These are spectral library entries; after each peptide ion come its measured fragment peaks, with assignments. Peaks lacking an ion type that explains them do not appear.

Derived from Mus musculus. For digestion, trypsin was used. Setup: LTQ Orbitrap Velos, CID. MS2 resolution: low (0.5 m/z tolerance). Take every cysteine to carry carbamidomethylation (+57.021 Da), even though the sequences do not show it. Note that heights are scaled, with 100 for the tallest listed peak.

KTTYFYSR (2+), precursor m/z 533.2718
212.17,3 b2-H2O+
230.35,3 b2+
425.35,3 y3+
524.59,100 p-H2O++
572.42,11 y4+
573.37,3 y4+ M+1
735.52,11 y5+
736.55,4 y5+ M+1
818.57,2 y6-H2O+
836.50,25 y6+
837.56,13 y6+ M+1
919.53,7 y7-H2O+
937.54,43 y7+
938.57,30 y7+ M+1
Chance of being right: 99%

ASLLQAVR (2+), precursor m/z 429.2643
175.12,19 y1+
254.23,26 b3-H2O+
272.23,17 b3+
274.24,14 y2+
345.11,62 y3+
350.51,58 y6++
385.38,42 b4+
386.47,10 b4+ M+1
420.57,100 p-H2O++
473.36,77 y4+
474.37,21 y4+ M+1
513.38,13 b5+
584.42,12 b6+
586.41,49 y5+
587.47,18 y5+ M+1
683.49,14 b7+
684.52,5 b7+ M+1
699.63,21 y6+
700.69,11 y6+ M+1
Chance of being right: 99%